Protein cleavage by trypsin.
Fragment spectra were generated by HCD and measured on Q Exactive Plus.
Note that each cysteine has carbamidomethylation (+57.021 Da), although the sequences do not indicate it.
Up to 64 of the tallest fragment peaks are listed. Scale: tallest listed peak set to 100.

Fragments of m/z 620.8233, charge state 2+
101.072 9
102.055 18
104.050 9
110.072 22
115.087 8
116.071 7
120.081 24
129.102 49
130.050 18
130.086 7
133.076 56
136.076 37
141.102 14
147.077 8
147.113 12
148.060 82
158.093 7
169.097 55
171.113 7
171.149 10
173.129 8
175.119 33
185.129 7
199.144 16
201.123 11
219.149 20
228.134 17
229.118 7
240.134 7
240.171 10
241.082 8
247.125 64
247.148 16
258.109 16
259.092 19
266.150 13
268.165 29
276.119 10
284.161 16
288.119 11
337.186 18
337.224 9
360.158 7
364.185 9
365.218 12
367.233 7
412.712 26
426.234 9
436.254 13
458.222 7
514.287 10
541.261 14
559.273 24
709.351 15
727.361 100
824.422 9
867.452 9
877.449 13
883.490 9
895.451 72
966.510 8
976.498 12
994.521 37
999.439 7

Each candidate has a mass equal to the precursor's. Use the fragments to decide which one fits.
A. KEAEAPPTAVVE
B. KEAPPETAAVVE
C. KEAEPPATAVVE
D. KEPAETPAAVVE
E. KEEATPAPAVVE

KEEATPAPAVVE, listed as E. Matching b and y ions: 7 for A, 7 for B, 7 for C, 7 for D and 10 for E.

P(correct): 0.99
Ion assignments:
y1	148.060
y5	514.287
b4	458.222
b5	559.273
b7	727.361
b7 2+	364.185
b8	824.422
b8 2+	412.712
b9	895.451
b10	994.521
y1-H2O	130.050
y2-H2O	229.118
b2-H2O	240.134
b5-H2O	541.261
b7-H2O	709.351
b9-H2O	877.449
a9	867.452
int. PA-CO	141.102
int. PA	169.097
int. AV	171.113
int. VV-CO	171.149
int. VV	199.144
int. EE-H2O	241.082
int. EE	259.092
int. PAP	266.150
int. PAV	268.165
int. PAPA	337.186
int. PAVV	367.233
int. PAPAV	436.254
imm(E)	102.055